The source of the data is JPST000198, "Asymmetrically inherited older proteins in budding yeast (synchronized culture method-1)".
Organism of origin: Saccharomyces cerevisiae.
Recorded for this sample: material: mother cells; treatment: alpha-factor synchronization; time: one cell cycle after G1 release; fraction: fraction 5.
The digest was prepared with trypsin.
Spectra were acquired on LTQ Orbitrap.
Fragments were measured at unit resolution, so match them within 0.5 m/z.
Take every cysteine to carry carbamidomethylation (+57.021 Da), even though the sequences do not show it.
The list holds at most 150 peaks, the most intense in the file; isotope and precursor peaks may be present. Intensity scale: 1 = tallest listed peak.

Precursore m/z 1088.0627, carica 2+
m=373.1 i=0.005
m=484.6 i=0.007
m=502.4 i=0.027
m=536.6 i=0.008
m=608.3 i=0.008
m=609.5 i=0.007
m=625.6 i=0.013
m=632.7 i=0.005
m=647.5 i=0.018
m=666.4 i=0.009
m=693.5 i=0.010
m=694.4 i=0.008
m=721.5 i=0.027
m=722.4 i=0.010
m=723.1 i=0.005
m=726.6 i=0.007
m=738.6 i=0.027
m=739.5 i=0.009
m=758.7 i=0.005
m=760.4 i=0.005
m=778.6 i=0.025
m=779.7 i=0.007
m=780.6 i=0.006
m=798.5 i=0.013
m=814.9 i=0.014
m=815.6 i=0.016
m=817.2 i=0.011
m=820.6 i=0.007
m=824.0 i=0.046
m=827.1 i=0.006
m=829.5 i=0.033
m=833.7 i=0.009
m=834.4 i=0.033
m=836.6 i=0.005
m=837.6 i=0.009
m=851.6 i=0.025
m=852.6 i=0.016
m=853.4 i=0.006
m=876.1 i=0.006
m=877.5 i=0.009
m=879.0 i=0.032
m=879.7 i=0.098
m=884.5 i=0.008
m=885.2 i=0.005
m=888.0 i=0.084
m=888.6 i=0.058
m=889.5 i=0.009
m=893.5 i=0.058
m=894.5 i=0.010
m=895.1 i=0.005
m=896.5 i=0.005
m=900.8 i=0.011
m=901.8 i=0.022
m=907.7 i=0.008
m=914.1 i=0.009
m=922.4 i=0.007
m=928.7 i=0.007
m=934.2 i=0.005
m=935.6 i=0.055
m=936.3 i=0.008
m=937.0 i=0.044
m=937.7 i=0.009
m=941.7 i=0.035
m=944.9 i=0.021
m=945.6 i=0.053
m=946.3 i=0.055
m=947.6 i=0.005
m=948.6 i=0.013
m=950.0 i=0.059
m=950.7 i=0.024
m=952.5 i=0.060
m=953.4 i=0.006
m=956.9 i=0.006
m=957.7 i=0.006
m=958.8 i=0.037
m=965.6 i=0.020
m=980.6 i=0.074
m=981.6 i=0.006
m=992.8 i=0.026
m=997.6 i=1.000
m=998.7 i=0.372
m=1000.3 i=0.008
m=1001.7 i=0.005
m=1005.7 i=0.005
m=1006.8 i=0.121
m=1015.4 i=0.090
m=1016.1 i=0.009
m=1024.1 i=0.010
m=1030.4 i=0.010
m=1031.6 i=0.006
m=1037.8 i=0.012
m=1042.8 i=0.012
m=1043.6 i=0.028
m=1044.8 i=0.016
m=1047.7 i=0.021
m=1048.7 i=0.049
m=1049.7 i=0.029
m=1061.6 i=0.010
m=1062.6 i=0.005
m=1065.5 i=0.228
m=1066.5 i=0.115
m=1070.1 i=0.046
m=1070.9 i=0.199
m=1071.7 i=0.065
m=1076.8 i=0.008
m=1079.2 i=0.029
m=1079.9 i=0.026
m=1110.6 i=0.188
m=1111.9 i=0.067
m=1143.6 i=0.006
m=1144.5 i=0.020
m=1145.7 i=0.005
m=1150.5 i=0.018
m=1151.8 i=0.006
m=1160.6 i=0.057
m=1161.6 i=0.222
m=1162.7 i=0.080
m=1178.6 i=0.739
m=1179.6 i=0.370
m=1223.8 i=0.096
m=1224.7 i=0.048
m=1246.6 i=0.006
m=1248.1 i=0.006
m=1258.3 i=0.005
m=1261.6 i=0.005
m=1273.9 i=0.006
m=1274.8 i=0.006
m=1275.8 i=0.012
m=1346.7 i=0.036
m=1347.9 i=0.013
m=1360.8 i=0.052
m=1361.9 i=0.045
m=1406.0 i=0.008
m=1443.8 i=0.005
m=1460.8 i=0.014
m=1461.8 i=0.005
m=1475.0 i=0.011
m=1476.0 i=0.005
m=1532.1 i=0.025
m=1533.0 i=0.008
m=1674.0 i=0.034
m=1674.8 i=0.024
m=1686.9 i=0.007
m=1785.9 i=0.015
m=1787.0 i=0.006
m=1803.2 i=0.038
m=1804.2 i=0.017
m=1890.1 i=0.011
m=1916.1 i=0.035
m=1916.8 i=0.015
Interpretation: WVDENGNHLLPANNVELIK
Assignment confidence: firm, 99%
Mods: none | Chemical formula: C97H151N27O30 | Precursor error: -0.5 ppm | Matched intensity: 64% | Bonds covered: 10 of 18 | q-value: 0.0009 | From protein: Importin alpha re-exporter (CSE1, P33307) | Location: 69-87 | Species: Saccharomyces cerevisiae | Order taken from the database: W1-V2, E4-N7, P11-A12, N13-V15, E16-L17
Peak labels: 502.4: y4, 829.5: y7, 879.0: y16-H2O 2+, 888.0: y16 2+, 945.6: y17 2+, 952.5: b8, 953.4: b8 iso1, 980.6: y9-NH3, 981.6: y9-NH3 iso1, 997.6: y9, 998.7: y9 iso1, 1015.4: b18 2+, 1065.5: b9, 1066.5: b9 iso1, 1079.2: precursor-H2O 2+, 1110.6: y10, 1160.6: b10-H2O, 1161.6: b10-NH3, 1162.7: b10-NH3 iso1, 1178.6: b10, 1179.6: b10 iso1, 1223.8: y11, 1224.7: y11 iso1, 1346.7: b12, 1347.9: b12 iso1, 1360.8: y12, 1361.9: y12 iso1, 1916.1: b17